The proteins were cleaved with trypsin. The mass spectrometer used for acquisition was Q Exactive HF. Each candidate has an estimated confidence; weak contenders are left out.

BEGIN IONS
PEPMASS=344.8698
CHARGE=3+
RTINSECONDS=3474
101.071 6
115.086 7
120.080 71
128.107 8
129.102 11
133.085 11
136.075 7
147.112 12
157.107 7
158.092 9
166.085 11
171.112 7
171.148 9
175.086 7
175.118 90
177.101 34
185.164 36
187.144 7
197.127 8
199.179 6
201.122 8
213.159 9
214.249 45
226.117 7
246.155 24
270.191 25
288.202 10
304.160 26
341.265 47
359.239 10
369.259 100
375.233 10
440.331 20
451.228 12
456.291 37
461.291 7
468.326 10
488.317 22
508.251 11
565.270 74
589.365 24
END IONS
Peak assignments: 120.080: imm. F, 157.107: y1-H2O, 158.092: y1-NH3, 175.118: y1, 185.164: internal LV-CO, 213.159: internal LV, 226.117: y3++, 270.191: b2, 304.160: y2, 341.265: a3, 369.259: b3, 440.331: a4, 451.228: y3, 468.326: b4, 508.251: y4, 565.270: y5
Suggested sequence: RLVVGGFER
Certainty: confident, 99%
Modified residues: none
Elemental formula: C46H77N15O12
Mass error: -0.0 ppm
Explained intensity: 61%
Cleavages seen: 7 of 8
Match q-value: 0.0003